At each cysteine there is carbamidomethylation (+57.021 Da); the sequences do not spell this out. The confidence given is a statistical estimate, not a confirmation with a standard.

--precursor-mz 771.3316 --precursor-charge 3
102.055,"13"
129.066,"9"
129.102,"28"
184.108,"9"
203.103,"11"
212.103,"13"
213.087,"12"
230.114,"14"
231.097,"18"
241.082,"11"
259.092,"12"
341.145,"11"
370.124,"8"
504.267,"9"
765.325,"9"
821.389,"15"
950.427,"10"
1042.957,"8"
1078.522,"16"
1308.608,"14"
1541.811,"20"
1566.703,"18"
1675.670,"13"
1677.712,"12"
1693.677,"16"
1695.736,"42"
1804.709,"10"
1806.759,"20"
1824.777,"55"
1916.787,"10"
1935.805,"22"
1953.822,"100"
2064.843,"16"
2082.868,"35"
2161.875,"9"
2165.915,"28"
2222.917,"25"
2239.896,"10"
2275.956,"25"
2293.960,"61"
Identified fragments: 504.27 y4; 821.39 y7; 950.43 y8; 1078.52 y9; 1308.61 y11; 1566.70 y13; 1695.74 y14; 1824.78 y15; 1953.82 y16; 2082.87 y17; 129.07 b2; 230.11 b3; 1677.71 y14-H2O; 1806.76 y15-H2O; 1935.81 y16-H2O; 2064.84 y17-H2O; 2165.92 y18-H2O; 2222.92 y19-H2O; 212.10 b3-H2O; 341.15 b4-H2O; 765.33 p-H2O+++; 203.10 int(TE-CO); 213.09 int(TE-H2O); 231.10 int(TE); 241.08 int(EE-H2O); 259.09 int(EE); 102.06 E immonium
First choice: AGTEEEEEETEKESTEKDEL
Est. probability: 99%
Mods: none
Formula: C92H146N22O47
Theoretical neutral mass: 2310.9711 Da
Mass error: +0.8 ppm
Backbone bonds with an ion: 11 of 19
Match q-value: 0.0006
From protein: Endoplasmin (Hsp90b1, P08113)
Location: 783-802
Neutral mass: 2310.973 Da
Order not shown by the fragments: A1-G2, T10-E11, S14-E16, K17-L20

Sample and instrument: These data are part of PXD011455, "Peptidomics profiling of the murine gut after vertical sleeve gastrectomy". Source organism: Mus musculus. Conditions of this sample: extract: 80% acetonitrile supernatant, HLB solid phase extraction, reduced and alkylated peptides. These peptides were analyzed without prior protease digestion. Instrument: Q Exactive.